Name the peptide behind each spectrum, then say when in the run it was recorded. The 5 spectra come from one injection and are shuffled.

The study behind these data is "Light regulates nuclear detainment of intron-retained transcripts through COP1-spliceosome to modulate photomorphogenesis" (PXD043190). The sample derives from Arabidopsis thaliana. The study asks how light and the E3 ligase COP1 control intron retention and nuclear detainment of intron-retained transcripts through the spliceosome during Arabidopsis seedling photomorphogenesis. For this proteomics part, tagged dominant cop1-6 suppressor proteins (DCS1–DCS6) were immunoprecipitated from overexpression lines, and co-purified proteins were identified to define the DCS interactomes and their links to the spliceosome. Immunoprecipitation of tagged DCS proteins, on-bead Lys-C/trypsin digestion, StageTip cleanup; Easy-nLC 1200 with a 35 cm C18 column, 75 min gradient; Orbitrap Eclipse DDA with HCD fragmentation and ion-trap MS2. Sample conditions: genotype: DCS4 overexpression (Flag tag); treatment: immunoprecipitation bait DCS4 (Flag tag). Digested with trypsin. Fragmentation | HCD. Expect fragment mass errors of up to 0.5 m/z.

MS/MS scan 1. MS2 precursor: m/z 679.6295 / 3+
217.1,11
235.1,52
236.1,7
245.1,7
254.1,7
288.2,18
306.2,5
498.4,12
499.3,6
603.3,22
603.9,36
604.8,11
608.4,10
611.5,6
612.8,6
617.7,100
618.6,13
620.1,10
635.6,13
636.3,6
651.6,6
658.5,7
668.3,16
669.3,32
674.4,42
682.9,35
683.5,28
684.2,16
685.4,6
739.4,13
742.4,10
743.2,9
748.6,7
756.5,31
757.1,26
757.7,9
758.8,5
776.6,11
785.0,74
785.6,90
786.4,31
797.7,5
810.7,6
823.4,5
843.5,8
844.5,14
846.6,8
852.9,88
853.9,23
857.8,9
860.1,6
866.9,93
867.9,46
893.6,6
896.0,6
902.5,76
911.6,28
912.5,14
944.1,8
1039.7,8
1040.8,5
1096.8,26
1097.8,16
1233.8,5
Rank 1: RPEDIGAGDQGHMFGYATD [0.99]
Peak labels:
  217.1 y_2-H2O
  235.1 y_2
  254.1 b_2
  288.2 y_3-H2O
  306.2 y_3
  498.4 b_4
  608.4 b_12-H2O++
  611.5 b_5
  617.7 b_12++
  635.6 b_18+++
  668.3 b_6
  682.9 b_13++
  739.4 b_7
  756.5 b_14++
  785.0 b_15++
  866.9 b_16++
  911.6 b_9
  912.5 b_9 13C
  1039.7 b_10
  1040.8 b_10 13C
  1096.8 b_11
  1097.8 b_11 13C
  1233.8 b_12
RT: 43.2 min

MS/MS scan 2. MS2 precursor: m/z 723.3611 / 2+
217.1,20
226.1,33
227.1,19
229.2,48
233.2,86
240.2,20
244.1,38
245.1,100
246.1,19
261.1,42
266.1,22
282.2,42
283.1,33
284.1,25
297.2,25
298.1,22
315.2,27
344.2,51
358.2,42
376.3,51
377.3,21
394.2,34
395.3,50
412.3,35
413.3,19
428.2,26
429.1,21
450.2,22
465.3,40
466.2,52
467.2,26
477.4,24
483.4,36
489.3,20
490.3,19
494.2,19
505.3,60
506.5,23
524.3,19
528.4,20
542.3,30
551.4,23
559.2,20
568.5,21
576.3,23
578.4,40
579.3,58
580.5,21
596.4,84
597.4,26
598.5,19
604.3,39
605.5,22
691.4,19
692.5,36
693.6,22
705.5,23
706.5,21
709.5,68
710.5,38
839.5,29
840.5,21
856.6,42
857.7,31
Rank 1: ENAPAIIFIDEVD [0.99]
Peak labels:
  233.2 y_2
  244.1 b_2
  297.2 b_3-H2O
  315.2 b_3
  412.3 b_4
  465.3 b_5-H2O
  477.4 y_4
  483.4 b_5
  578.4 b_6-H2O
  596.4 b_6
  597.4 b_6 13C
  691.4 b_7-H2O
  709.5 b_7
  710.5 b_7 13C
  839.5 b_8-NH3
  856.6 b_8
RT: 73.4 min

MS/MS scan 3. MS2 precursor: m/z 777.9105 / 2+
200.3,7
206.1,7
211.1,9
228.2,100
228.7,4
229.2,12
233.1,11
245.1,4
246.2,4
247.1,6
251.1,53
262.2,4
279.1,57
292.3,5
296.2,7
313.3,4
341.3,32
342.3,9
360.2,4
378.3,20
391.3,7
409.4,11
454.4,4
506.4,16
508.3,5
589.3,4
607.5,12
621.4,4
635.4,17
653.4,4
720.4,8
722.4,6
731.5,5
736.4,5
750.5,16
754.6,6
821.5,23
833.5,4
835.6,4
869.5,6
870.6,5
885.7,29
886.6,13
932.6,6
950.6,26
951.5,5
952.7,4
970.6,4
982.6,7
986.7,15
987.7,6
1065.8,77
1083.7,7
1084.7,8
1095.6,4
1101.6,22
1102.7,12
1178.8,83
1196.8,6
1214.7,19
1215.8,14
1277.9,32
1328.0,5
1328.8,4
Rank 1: INIIDTPGHVDFTL [0.99]
Peak labels:
  200.3 a_2
  211.1 b_2-NH3
  228.2 b_2
  233.1 y_2
  313.3 a_3
  341.3 b_3
  454.4 b_4
  653.4 b_6-NH3
  731.5 y_6
  750.5 b_7-NH3
  885.7 y_8
  886.6 y_8 13C
  986.7 y_9
  987.7 y_9 13C
  1083.7 y_10-H2O
  1101.6 y_10
  1102.7 y_10 13C
  1196.8 y_11-H2O
  1214.7 y_11
  1215.8 y_11 13C
  1328.0 y_12
  1328.8 y_12 13C
RT: 66.6 min

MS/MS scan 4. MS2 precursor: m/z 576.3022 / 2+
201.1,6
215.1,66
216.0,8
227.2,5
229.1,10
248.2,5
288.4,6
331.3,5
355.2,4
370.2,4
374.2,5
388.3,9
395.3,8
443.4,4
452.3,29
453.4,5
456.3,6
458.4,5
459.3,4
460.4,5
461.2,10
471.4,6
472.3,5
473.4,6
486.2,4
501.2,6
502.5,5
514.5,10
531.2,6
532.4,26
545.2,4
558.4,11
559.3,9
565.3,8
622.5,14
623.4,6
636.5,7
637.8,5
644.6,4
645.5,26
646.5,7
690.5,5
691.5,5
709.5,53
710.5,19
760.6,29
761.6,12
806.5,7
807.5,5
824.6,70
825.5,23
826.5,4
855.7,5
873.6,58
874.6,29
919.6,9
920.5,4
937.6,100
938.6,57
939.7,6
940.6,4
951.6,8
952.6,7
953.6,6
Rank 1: TIIDSGIGM[Oxidation]TK [0.99]
Peak labels:
  215.1 b_2
  248.2 y_2
  395.3 y_3
  443.4 b_4
  452.3 y_4
  453.4 y_4 13C
  565.3 y_5
  622.5 y_6
  623.4 y_6 13C
  709.5 y_7
  710.5 y_7 13C
  806.5 y_8-H2O
  824.6 y_8
  825.5 y_8 13C
  919.6 y_9-H2O
  937.6 y_9
  938.6 y_9 13C
RT: 37.0 min

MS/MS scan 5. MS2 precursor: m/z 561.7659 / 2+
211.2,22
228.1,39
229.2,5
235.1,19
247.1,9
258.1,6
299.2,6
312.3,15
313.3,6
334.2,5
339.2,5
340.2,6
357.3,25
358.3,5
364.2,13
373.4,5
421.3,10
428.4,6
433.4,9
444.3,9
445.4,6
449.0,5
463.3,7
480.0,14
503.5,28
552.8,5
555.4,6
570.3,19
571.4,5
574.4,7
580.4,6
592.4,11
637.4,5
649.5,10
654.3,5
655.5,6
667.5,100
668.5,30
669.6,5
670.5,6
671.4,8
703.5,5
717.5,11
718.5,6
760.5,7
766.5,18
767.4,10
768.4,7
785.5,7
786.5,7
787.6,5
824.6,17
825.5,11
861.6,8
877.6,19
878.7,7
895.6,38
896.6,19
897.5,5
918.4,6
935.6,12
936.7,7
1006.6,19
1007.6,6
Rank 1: VQEVPHEGPM [0.99]
Peak labels:
  211.2 b_2-NH3
  228.1 b_2
  247.1 y_2
  339.2 b_3-H2O
  340.2 b_3-NH3
  357.3 b_3
  358.3 b_3 13C
  428.4 a_4
  433.4 y_4
  503.5 y_9-H2O++
  570.3 y_5
  571.4 y_5 13C
  667.5 y_6
  668.5 y_6 13C
  766.5 y_7
  767.4 y_7 13C
  877.6 y_8-H2O
  878.7 y_8-H2O 13C
  895.6 y_8
  896.6 y_8 13C
RT: 33.3 min